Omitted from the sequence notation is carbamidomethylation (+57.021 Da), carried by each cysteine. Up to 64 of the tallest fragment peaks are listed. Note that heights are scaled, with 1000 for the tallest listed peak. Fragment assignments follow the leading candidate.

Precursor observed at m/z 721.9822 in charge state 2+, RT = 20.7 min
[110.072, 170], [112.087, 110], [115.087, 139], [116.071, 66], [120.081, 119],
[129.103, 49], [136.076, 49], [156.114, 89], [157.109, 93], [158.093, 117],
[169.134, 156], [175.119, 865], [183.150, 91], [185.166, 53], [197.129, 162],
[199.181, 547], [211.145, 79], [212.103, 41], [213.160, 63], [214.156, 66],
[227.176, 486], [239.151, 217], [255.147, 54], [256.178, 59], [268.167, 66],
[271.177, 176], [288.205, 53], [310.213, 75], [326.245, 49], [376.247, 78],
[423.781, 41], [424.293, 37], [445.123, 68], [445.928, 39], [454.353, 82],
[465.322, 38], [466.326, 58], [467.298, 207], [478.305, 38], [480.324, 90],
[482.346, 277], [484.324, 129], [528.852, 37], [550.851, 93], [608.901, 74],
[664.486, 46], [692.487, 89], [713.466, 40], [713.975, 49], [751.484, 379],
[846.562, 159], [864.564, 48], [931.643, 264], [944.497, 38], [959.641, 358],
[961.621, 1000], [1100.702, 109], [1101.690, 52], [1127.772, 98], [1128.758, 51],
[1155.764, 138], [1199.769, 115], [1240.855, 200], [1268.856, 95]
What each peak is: y1 +R (175.12), y2 +I (288.21), y4 +PV (484.32), y7 +PGL (751.48), y7^2 (376.25), y8 +L (864.56), y9 +P (961.62), y11^2 +VR (608.90), b2 +LI (227.18), b3 +V (326.25), b4 +R (482.35), b6 +PL (692.49), b8 +PG (846.56), b8^2 (423.78), b9 +L (959.64), b9^2 (480.32), b10^2 +P (528.85), b11 +V (1155.76), b12 +I (1268.86), y1-18 (157.11), y1-17 (158.09), y2-17 (271.18), y4-17 (467.30), y10-17 (1100.70), y10-17^2 (550.85), y11-17 (1199.77), b4-17 (465.32), a2 (199.18), a4 (454.35), a6 (664.49), a9 (931.64), a11 (1127.77), a12 (1240.86), p-17^2 (713.47), internal PV-28 (169.13), internal PL-28 (183.15), internal IV-28 (185.17), internal PV (197.13), internal PL (211.15), internal IV (213.16), internal VR (256.18), internal LPG (268.17), internal LPV (310.21), internal PLPGL (478.31), immonium R-17 (112.09)
Peptide: LIVRPLPGLPVIR
P(correct): 0.99
Lower-ranked matches: n/a
Formula: C69H123N19O14; Precursor error: +0.1 ppm; Matched intensity: 84%; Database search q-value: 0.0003; Observed mass: 1441.950 Da; Order not shown by the fragments: P7-G8

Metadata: The sample was digested using trypsin. Fragmentation by HCD; spectra measured on Q Exactive.